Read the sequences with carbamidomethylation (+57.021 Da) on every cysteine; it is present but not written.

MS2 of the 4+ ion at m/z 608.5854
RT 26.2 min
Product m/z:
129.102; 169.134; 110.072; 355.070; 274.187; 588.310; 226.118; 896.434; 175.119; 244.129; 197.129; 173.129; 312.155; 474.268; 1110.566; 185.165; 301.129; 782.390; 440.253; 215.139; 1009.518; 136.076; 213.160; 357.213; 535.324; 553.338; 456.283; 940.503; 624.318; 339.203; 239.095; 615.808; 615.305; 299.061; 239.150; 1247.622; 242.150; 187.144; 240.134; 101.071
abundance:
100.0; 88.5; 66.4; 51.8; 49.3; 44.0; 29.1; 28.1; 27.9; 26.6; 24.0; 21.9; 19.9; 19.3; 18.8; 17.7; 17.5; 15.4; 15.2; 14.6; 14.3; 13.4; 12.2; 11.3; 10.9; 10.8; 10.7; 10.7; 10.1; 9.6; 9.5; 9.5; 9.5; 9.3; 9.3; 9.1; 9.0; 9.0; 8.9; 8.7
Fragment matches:
101.071	imm(Q)
110.072	imm(H)
136.076	imm(Y)
169.134	a2
175.119	y1
185.165	int IV-CO
187.144	int TI-CO
197.129	b2
213.160	int IV
215.139	int TI
242.150	int LQ
244.129	int DK
274.187	y2
301.129	int YH
312.155	b3
357.213	int DKI
440.253	b4
456.283	int VDKI
474.268	y4
535.324	b5-H2O
553.338	b5
588.310	y5
615.305	y11-H2O++
615.808	y11-NH3++
624.318	y11++
782.390	y7
896.434	y8
1009.518	y9
1110.566	y10
1247.622	y11
Match: PVDKIVLQKYHTINGHNAEVR [firm, 99%]
Modifications: none; Chemical formula: C108H175N33O31; Monoisotopic mass: 2430.3132 Da; Precursor error: -0.3 ppm; Explained intensity: 71%; Backbone bonds with an ion: 13 of 20; Protein: Heterogeneous nuclear ribonucleoproteins A2/B1 (HNRNPA2B1, P22626); Neutral mass: 2430.312 Da; Residues whose order the peaks leave open: P1-V2, V6-Y10, G15-H16, A18-E19

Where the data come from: This sample is of Homo sapiens origin. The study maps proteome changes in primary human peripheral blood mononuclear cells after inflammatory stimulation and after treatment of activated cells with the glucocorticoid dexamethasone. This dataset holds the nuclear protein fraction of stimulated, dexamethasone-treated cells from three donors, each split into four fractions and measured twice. Recorded for this sample: material: peripheral blood mononuclear cells; treatment: inflammatory stimulation plus dexamethasone; extract: nuclear proteins; method: Q Exactive LC-MS/MS. The spectra were recorded with HCD fragmentation.